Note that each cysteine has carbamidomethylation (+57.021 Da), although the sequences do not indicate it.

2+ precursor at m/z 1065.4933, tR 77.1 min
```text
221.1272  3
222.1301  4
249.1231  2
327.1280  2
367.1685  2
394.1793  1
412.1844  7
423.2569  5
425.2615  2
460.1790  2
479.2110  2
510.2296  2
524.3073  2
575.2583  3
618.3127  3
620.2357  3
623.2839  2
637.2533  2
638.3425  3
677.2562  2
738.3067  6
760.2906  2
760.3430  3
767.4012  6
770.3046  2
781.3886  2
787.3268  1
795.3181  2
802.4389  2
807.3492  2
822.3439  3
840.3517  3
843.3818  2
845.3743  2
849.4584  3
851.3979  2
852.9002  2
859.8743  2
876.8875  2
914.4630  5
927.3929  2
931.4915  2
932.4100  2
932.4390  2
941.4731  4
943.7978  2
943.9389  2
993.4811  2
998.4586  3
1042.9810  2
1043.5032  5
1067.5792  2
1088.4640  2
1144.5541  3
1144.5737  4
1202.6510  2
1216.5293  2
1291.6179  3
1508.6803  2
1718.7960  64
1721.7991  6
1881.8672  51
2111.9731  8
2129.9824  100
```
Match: TFYPNDTFTEFENTYLK
ID confidence: almost certain, 99%
Other candidates: nothing close
Modified residues: none | Chemical formula: C100H136N20O32 | Theoretical neutral mass: 2128.9630 Da | Share of listed intensity explained: 47% | Cleavages seen: 12 of 16 | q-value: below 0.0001 | Protein: WGR domain-containing protein, predicted DNA-binding domain in MolR (SAMN05444388_102266, A0A1M5IV17) | Taxon: Flavobacterium johnsoniae | Observed mass: 2128.972 Da | Order not shown by the fragments: T1-F2, P4-N5, Y15-K17
Annotated peaks: a2 at 221.13, b2 at 249.12, internal-PND at 327.13, b3-H2O at 394.18, b3 at 412.18, y3 at 423.26, internal-TFTE at 479.21, y4 at 524.31, b5 at 623.28, y5 at 638.34, b6 at 738.31, y6 at 767.40, b7-NH3 at 822.34, y14-NH3++ at 851.40, y7 at 914.46, y15-H2O++ at 932.44, y8 at 1043.50, y9 at 1144.55, b10 at 1216.53, y10 at 1291.62, y14 at 1718.80, y15 at 1881.87

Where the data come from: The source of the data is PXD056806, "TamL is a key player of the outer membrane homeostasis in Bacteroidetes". Species of origin: Flavobacterium johnsoniae. Sample details: medium: CYE medium. The sample was digested using trypsin. The mass spectrometer used for acquisition was timsTOF Pro.